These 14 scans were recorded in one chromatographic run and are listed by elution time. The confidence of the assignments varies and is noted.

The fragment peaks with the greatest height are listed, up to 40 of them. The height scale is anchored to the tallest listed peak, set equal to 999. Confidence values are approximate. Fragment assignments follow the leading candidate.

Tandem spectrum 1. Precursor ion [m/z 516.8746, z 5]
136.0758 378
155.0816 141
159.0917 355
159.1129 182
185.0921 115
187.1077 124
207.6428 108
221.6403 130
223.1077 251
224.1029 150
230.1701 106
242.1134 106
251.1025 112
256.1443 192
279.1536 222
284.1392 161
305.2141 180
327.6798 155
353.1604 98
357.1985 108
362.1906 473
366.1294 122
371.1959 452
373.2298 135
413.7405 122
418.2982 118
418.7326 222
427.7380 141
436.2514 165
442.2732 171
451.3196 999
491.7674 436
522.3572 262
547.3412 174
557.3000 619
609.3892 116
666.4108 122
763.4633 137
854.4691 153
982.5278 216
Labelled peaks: 451.3196 [y1] | 522.3572 [y2] | 609.3892 [y3] | 666.4108 [y4] | 763.4633 [y5] | 442.2732 [b1] | 221.6403 [b1^2+] | 557.3000 [b2] | 279.1536 [b2^2+] | 327.6798 [b3^2+] | 371.1959 [b4^2+] | 854.4691 [b5] | 427.7380 [b5^2+] | 982.5278 [b6] | 491.7674 [b6^2+] | 373.2298 [y5-18^2+] | 362.1906 [b4-18^2+] | 418.7326 [b5-18^2+] | 155.0816 [internal PG] | 159.1129 [internal SV-28] | 185.0921 [internal PS] | 187.1077 [internal SV] | 223.1077 [internal SY-28] | 224.1029 [internal PGS-18] | 242.1134 [internal PGS] | 251.1025 [internal SY] | 256.1443 [internal PW-28] | 284.1392 [internal PW] | 366.1294 [internal SYD] | 136.0758 [immonium Y] | 159.0917 [immonium W] | 305.2141 [whole tag]
Peptide call: (tmtpro)-HDPSLQPWSVSYDPGSAK(tmtpro) with an M+1 precursor (99%)
Bonds covered: 11 of 17
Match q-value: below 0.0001
Taxon: Rattus norvegicus

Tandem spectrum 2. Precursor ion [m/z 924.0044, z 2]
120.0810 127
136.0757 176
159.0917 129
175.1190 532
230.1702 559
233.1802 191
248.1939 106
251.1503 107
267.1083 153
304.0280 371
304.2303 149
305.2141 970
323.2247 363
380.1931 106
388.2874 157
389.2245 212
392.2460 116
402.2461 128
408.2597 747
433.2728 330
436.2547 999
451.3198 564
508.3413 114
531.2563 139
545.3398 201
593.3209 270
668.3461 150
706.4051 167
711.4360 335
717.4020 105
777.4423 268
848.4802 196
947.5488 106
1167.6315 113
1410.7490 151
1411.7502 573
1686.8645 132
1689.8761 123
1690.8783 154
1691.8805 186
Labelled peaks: 175.1190 [y1] | 402.2461 [y3] | 668.3461 [y5] | 1410.7490 [y12] | 436.2547 [b1] | 408.2597 [a1] | 380.1931 [internal IHE] | 531.2563 [internal PFTNA] | 120.0810 [immonium F] | 305.2141 [whole tag] | 1411.7502 [y12 13C]
Peptide call: (tmtpro)-MPFTNAVIHEVQR with an M+1 precursor (65%)

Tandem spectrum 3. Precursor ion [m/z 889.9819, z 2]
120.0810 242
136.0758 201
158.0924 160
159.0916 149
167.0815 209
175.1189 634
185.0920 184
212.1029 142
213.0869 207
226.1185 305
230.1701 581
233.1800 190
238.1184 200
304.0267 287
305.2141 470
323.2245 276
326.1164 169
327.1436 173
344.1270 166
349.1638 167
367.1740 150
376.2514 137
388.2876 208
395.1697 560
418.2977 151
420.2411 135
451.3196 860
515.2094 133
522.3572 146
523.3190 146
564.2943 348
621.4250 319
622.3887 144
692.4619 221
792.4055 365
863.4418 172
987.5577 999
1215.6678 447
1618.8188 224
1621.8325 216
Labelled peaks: 175.1189 [y1] | 987.5577 [y9] | 1215.6678 [y11] | 564.2943 [b3] | 792.4055 [b5] | 863.4418 [b6] | 158.0924 [y1-17] | 305.2141 [whole tag]
Peptide call: (tmtpro)-GSDLDAATQQLLSR (70%)

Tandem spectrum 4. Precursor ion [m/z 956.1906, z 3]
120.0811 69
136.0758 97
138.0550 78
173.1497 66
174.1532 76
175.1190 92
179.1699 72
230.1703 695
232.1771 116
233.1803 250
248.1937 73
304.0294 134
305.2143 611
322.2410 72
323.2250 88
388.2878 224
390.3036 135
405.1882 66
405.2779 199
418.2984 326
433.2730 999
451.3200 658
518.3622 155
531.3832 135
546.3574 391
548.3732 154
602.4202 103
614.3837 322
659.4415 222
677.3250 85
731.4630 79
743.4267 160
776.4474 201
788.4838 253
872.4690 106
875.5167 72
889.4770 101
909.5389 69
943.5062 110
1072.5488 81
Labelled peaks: 451.3200 [y1] | 614.3837 [y2] | 743.4267 [y3] | 872.4690 [y4] | 943.5062 [y5] | 1072.5488 [y6] | 433.2730 [b1] | 546.3574 [b2] | 659.4415 [b3] | 788.4838 [b4] | 875.5167 [b5] | 776.4474 [b8^2+] | 405.2779 [a1] | 518.3622 [a2] | 136.0758 [immonium Y] | 305.2143 [whole tag]
Peptide call: (tmtpro)-QILESEK(tmtpro)DLEEAEEYK(tmtpro) with an M+1 precursor (99%)
Bonds covered: 12 of 15
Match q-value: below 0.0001

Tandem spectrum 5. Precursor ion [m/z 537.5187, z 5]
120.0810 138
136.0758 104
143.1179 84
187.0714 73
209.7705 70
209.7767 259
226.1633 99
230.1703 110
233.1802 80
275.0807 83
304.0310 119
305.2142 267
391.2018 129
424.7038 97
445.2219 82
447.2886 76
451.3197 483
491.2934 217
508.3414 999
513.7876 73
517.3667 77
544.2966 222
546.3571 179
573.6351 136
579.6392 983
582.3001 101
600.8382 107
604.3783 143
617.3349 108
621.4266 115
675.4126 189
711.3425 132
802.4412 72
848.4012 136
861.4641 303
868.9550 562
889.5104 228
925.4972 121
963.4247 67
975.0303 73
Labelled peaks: 451.3197 [y1] | 226.1633 [y1^2+] | 508.3414 [y2] | 621.4266 [y3] | 491.2934 [b1] | 604.3783 [b2] | 675.4126 [b3] | 889.5104 [b5] | 513.7876 [b6^2+] | 868.9550 [b12^2+] | 579.6392 [b12^3+] | 925.4972 [b13^2+] | 617.3349 [b13^3+] | 975.0303 [b14^2+] | 802.4412 [b11-18^2+] | 305.2142 [whole tag]
Peptide call: (tmtpro)-WLAVDHENVRPDIVLLGK(tmtpro) with an M+1 precursor (99%)
Bonds covered: 11 of 17
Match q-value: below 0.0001
Taxon: Rattus norvegicus

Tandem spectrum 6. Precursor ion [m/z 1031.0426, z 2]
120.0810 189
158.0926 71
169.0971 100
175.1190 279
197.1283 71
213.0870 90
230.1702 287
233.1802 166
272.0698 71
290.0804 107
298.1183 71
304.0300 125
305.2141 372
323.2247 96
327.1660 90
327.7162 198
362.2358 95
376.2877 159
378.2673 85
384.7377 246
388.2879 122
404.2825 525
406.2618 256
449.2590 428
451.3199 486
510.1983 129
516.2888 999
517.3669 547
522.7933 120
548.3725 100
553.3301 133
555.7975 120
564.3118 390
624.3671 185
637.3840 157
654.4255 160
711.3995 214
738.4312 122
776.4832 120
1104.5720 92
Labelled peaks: 175.1190 [y1] | 516.2888 [y5] | 406.2618 [b1] | 553.3301 [b2] | 624.3671 [b3] | 711.3995 [b4] | 158.0926 [y1-17] | 378.2673 [a1] | 327.1660 [internal PTQ] | 120.0810 [immonium F] | 305.2141 [whole tag]
Peptide call: (tmtpro)-TFASPTQVFFDGANVR (80%)

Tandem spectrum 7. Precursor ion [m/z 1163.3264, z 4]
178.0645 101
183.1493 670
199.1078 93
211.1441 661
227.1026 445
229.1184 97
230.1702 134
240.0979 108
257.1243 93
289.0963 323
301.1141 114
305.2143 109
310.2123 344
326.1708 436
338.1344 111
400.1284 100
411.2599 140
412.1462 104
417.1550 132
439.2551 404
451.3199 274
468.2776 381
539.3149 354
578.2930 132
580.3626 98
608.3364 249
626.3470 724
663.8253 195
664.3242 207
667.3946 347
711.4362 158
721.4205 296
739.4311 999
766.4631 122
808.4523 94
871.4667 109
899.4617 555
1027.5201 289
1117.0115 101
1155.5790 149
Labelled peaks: 451.3199 [y1] | 580.3626 [y2] | 667.3946 [y3] | 766.4631 [y4] | 1117.0115 [y16^2+] | 468.2776 [b1] | 539.3149 [b2] | 626.3470 [b3] | 739.4311 [b4] | 899.4617 [b5] | 1027.5201 [b6] | 1155.5790 [b7] | 608.3364 [b3-18] | 721.4205 [b4-18] | 711.4362 [a4] | 871.4667 [a5] | 183.1493 [internal PI-28] | 199.1078 [internal EP-28] | 211.1441 [internal PI] | 227.1026 [internal EP] | 229.1184 [internal VE] | 257.1243 [internal QQ] | 289.0963 [internal C(cam)Q] | 301.1141 [internal QN(deam)G] | 310.2123 [internal LVP] | 326.1708 [internal VEP] | 417.1550 [internal C(cam)QQ] | 439.2551 [internal PIVE] | 305.2143 [whole tag]
Peptide call: (tmtpro)-YASIC(cam)QQN(deam)GLVPIVEPEVLPDGDHDLEHC(cam)QYVSEK(tmtpro) with an M+2 precursor (80%) or (tmtpro)-YASIC(cam)QQNGLVPIVEPEVLPDGDHDLEHC(cam)QYVSEK(tmtpro) with an M+3 precursor (5%)
The extra dalton could be deamidation or an isotope peak.
Taxon: Rattus norvegicus

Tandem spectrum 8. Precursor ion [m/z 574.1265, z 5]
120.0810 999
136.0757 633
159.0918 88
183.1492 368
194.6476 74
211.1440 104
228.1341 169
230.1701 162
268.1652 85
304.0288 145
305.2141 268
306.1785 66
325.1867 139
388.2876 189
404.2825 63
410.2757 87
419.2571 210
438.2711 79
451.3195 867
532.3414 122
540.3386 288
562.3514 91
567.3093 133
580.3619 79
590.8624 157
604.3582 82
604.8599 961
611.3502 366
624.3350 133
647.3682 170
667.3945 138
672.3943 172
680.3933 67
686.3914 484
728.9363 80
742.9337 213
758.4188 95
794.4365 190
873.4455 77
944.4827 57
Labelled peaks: 451.3195 [y1] | 611.3502 [y2] | 306.1785 [y2^2+] | 758.4188 [y3] | 873.4455 [y4] | 944.4827 [y5] | 419.2571 [b1] | 532.3414 [b2] | 647.3682 [b3] | 540.3386 [b4^2+] | 604.8599 [b5^2+] | 686.3914 [b6^2+] | 742.9337 [b7^2+] | 183.1492 [internal LP-28] | 211.1440 [internal LP] | 228.1341 [internal IGG] | 268.1652 [internal PIG] | 325.1867 [internal PIGG] | 438.2711 [internal PIGGL] | 562.3514 [internal K(tmtpro)E] | 120.0810 [immonium F] | 136.0757 [immonium Y] | 305.2141 [whole tag]
Peptide call: (tmtpro)-NLDK(tmtpro)EYLPIGGLADFC(cam)K(tmtpro) with an M+1 precursor (99%)
Bonds covered: 12 of 16
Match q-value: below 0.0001

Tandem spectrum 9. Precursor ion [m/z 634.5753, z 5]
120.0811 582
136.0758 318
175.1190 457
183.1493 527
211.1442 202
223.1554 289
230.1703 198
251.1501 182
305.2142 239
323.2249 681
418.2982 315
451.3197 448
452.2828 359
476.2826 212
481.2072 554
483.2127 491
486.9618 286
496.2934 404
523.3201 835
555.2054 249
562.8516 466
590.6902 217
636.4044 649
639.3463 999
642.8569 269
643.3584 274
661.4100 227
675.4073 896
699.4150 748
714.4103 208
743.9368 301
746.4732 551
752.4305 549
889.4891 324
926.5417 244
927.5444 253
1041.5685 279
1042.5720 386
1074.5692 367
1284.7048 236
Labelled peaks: 175.1190 [y1] | 476.2826 [y4] | 639.3463 [y5] | 752.4305 [y6] | 889.4891 [y7] | 1074.5692 [y9] | 1284.7048 [y11] | 642.8569 [y11^2+] | 452.2828 [b1] | 120.0811 [immonium F] | 136.0758 [immonium Y] | 305.2142 [whole tag] | 643.3584 [y11^2+ 13C]
Peptide call: (tmtpro)-FRFALPSPQHILGLPIGQHIYLSTR with an M+3 precursor (85%)
Bonds covered: 8 of 24
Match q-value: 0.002
Taxon: Rattus norvegicus

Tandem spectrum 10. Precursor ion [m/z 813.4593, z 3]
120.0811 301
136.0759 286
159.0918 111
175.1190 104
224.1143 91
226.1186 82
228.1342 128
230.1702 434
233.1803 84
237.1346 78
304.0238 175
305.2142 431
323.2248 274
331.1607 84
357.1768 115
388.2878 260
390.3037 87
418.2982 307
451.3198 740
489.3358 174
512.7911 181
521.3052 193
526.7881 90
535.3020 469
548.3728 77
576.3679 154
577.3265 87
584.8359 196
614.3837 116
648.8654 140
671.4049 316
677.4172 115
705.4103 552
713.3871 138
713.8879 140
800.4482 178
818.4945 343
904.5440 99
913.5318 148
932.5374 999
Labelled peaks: 451.3198 [y1] | 614.3837 [y2] | 671.4049 [y3] | 800.4482 [y4] | 913.5318 [y5] | 418.2982 [b1] | 489.3358 [b2] | 576.3679 [b3] | 705.4103 [b4] | 818.4945 [b5] | 932.5374 [b6] | 535.3020 [b7^2+] | 584.8359 [b8^2+] | 648.8654 [b9^2+] | 713.3871 [b10^2+] | 526.7881 [b7-17^2+] | 390.3037 [a1] | 548.3728 [a3] | 677.4172 [a4] | 904.5440 [a6] | 228.1342 [internal LN] | 237.1346 [internal HV] | 357.1768 [internal ELN] | 136.0759 [immonium Y] | 305.2142 [whole tag] | 713.8879 [b10^2+ 13C]
Peptide call: (tmtpro)-LASELNHVQEVLEGYK(tmtpro) with an M+1 precursor (99%)
Bonds covered: 15 of 15
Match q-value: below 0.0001

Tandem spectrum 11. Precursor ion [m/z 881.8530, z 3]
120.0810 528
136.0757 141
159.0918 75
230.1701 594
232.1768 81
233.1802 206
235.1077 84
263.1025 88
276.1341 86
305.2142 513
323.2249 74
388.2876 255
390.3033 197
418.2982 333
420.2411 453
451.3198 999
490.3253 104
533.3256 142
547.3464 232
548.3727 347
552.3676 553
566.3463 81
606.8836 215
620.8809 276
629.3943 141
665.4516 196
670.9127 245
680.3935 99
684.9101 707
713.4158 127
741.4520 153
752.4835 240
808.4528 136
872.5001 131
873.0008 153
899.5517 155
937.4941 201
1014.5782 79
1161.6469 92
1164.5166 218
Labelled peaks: 451.3198 [y1] | 552.3676 [y2] | 665.4516 [y3] | 752.4835 [y4] | 899.5517 [y5] | 1014.5782 [y6] | 1161.6469 [y7] | 418.2982 [b1] | 490.3253 [b3^2+] | 547.3464 [b4^2+] | 620.8809 [b5^2+] | 684.9101 [b6^2+] | 741.4520 [b7^2+] | 872.5001 [b9^2+] | 390.3033 [a1] | 235.1077 [internal FS] | 263.1025 [internal FD] | 276.1341 [internal FQ] | 120.0810 [immonium F] | 305.2142 [whole tag] | 873.0008 [b9^2+ 13C]
Peptide call: (tmtpro)-IK(tmtpro)ENFQIFDFSLTK(tmtpro) with an M+1 precursor (99%)
Bonds covered: 12 of 13
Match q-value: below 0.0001
Taxon: Rattus norvegicus

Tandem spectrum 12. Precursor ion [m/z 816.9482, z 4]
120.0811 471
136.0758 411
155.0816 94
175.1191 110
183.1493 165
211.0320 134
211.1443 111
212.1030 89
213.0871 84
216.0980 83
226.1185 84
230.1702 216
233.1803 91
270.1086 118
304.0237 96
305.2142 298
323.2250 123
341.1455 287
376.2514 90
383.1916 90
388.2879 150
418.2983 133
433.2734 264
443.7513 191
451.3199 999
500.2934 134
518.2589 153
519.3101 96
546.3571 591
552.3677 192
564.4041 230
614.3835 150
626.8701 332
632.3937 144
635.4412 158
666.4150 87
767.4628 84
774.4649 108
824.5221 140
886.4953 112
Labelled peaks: 451.3199 [y1] | 552.3677 [y2] | 626.8701 [b6^2+] | 774.4649 [b9^2+] | 305.2142 [whole tag]
Peptide call: (tmtpro)-C(cam)NLAGK(tmtpro)PVVC(cam)ATQMLESMITK(tmtpro) with an M+1 precursor (30%) or (tmtpro)-C(cam)NLAGK(tmtpro)PVVC(cam)ATQ(deam)MLESMITK(tmtpro) (30%)
The extra dalton could be deamidation or an isotope peak.

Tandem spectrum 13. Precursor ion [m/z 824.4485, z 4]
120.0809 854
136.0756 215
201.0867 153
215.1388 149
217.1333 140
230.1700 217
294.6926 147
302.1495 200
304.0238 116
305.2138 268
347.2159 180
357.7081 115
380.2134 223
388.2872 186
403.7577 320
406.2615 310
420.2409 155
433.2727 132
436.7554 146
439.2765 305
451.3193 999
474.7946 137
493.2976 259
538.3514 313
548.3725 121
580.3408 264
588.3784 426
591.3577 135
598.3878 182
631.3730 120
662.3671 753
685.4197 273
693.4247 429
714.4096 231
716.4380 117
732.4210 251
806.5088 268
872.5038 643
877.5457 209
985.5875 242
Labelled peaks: 451.3193 [y1] | 538.3514 [y2] | 685.4197 [y3] | 433.2727 [b1] | 580.3408 [b2] | 693.4247 [b3] | 806.5088 [b4] | 877.5457 [b5] | 302.1495 [internal PFG] | 120.0809 [immonium F] | 305.2138 [whole tag]
Peptide call: (tmtpro)-QFLLAAEAVDDIPFGITSNSDVFSK(tmtpro) with an M+2 precursor (90%)
Bonds covered: 8 of 24
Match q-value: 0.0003
Taxon: Rattus norvegicus

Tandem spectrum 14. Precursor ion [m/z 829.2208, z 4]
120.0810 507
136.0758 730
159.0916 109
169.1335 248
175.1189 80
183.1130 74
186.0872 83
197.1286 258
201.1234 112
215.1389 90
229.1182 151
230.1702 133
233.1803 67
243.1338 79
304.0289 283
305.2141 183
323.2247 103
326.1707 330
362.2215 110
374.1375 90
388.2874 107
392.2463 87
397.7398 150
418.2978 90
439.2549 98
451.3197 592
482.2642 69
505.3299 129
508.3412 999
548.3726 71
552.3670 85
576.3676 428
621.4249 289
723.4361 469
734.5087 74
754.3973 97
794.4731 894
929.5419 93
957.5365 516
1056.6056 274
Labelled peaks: 451.3197 [y1] | 508.3412 [y2] | 621.4249 [y3] | 734.5087 [y4] | 392.2463 [b1] | 505.3299 [b2] | 576.3676 [b3] | 723.4361 [b4] | 794.4731 [b5] | 957.5365 [b6] | 1056.6056 [b7] | 548.3726 [a3] | 929.5419 [a6] | 169.1335 [internal VP-28] | 183.1130 [internal LS-18] | 186.0872 [internal GQ] | 197.1286 [internal VP] | 201.1234 [internal LS] | 215.1389 [internal EL-28] | 229.1182 [internal VE] | 243.1338 [internal EL] | 326.1707 [internal PVE] | 439.2549 [internal PVEL] | 120.0810 [immonium F] | 136.0758 [immonium Y] | 305.2141 [whole tag]
Peptide call: (tmtpro)-SLAFAYVPVELSEVGQQVEVELLGK(tmtpro) with an M+1 precursor (90%)
Bonds covered: 11 of 24
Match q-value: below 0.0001
Taxon: Rattus norvegicus

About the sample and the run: The sample is from Rattus norvegicus. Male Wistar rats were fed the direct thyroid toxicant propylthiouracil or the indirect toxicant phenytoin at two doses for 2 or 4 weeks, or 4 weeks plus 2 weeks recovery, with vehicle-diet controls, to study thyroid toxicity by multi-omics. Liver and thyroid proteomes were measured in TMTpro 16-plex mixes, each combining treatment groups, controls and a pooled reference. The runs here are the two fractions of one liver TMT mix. Sample details: strain: Wistar (RjHan:WI), male; material: liver; fraction: 2. The digestion used trypsin. These are HCD spectra acquired on Q Exactive HF.